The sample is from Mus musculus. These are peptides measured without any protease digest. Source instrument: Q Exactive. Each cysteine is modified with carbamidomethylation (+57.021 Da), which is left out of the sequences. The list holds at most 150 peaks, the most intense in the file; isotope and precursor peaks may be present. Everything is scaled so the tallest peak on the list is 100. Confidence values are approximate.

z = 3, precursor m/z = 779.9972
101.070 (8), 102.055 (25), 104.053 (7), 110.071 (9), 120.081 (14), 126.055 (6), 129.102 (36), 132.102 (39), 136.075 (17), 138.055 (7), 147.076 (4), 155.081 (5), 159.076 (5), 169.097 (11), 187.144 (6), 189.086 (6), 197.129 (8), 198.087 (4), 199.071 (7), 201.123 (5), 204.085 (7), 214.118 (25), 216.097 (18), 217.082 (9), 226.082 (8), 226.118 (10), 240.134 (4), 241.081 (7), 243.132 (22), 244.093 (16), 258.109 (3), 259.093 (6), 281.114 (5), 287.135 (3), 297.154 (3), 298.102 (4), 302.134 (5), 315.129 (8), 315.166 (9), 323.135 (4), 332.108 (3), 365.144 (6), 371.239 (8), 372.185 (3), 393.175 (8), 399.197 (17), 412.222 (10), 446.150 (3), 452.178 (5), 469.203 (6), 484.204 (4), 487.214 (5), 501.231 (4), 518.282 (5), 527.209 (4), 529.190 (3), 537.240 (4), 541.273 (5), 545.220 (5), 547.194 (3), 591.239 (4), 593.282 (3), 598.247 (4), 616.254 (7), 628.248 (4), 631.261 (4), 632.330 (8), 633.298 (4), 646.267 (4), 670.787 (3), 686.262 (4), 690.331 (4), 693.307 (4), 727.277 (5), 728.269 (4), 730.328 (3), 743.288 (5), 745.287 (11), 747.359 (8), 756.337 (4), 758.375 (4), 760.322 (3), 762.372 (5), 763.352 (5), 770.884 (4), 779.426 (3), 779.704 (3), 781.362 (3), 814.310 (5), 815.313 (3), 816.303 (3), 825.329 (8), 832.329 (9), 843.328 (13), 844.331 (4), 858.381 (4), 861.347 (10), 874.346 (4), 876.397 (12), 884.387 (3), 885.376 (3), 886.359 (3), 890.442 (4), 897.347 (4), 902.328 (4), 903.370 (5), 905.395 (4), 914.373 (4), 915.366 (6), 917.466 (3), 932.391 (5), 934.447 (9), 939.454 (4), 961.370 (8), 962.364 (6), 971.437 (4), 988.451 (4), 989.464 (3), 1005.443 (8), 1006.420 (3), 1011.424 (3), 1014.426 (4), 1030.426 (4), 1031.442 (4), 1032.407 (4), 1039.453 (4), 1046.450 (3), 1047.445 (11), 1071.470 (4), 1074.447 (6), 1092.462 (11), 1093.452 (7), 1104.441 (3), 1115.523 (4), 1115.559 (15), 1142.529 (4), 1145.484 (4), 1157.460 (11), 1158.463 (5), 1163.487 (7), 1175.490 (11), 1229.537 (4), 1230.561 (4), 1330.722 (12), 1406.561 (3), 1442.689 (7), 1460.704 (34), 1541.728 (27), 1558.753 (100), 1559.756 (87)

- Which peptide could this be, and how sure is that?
  VNTDDTNTANEASEEDNKEEL (confidence 99%)

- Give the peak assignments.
  y1 +L (132.102) | y4 +KEE (518.282) | y5 +N (632.330) | y6 +D (747.359) | y7 +E (876.397) | y8 +E (1005.443) | y9 +S (1092.462) | y10 +A (1163.487) | b2 +VN (214.118) | b3 +T (315.166) | b5 +DD (545.220) | b6 +T (646.267) | b7 +N (760.322) | b8 +T (861.347) | b9 +A (932.391) | b10 +N (1046.450) | b11 +E (1175.490) | y2-H2O (243.132) | y6-NH3 (730.328) | y7-H2O (858.381) | y9-H2O (1074.447) | y10-H2O (1145.484) | b3-H2O (297.154) | b5-H2O (527.209) | b6-H2O (628.248) | b7-NH3 (743.288) | b9-H2O (914.373) | b9-NH3 (915.366) | b11-H2O (1157.460) | b19-H2O++ (1030.426) | internal NTA (287.135) | internal ANE (315.129) | internal TDD (332.108) | internal NKE (372.185) | internal NTDD (446.150) | internal EDNK (487.214) | internal NKEE (501.231) | immonium E (102.055) | b11-H2O iso1 (1158.463)

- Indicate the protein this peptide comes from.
  Mucin-like protein 2 (Mucl2, P02815), residues 66 to 86.

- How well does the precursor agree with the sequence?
  -1.3 ppm, based on a calculated m/z of 779.9982.

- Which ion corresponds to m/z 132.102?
  The peak at m/z 132.102 is the ion y1, which here means the last residue (L), charge 1+.